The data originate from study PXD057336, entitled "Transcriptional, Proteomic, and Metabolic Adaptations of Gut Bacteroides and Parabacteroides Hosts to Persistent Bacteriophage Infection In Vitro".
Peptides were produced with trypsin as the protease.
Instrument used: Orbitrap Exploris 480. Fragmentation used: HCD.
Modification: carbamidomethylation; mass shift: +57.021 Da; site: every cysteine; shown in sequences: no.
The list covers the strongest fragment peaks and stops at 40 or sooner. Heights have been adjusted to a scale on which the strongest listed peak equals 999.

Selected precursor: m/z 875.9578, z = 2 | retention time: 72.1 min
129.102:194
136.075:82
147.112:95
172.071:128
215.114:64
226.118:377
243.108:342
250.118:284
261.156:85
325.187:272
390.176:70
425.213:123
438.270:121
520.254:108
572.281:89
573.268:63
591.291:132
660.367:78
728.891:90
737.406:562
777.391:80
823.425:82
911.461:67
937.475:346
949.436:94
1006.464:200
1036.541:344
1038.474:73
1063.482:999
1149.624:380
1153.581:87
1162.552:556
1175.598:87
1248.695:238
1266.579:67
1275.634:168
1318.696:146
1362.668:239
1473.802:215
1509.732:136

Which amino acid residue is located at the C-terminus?
Lysine (K).

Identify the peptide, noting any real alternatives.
{"NYPQVLVNYQNASIK": "very strong, 99%"}

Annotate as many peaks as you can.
{"y(1)": 147.112, "y(6)": 660.367, "y(7)": 823.425, "y(8)": 937.475, "y(9)": 1036.541, "y(10)": 1149.624, "y(11)": 1248.695, "y(13)": 1473.802, "y(13)++": 737.406, "y(1)-H2O": 129.102, "y(13)-NH3++": 728.891, "b(8)-NH3": 911.461, "a(2)": 250.118, "int. PQV": 325.187, "int. PQVL": 438.270, "immonium Y": 136.075}
Likely interfering peptide: NGAFSLVGGGDSVACVNK/2 at m/z 876.41, with b(2) 172.071, b(3) 243.108, y(2) 261.156, b(4) 390.176, y(4) 520.254, y(5) 591.291, y(7) 777.391, y(9) 949.436, y(10) 1006.464, y(11) 1063.482, y(12) 1162.552, y(13) 1275.634, y(14) 1362.668, y(15) 1509.732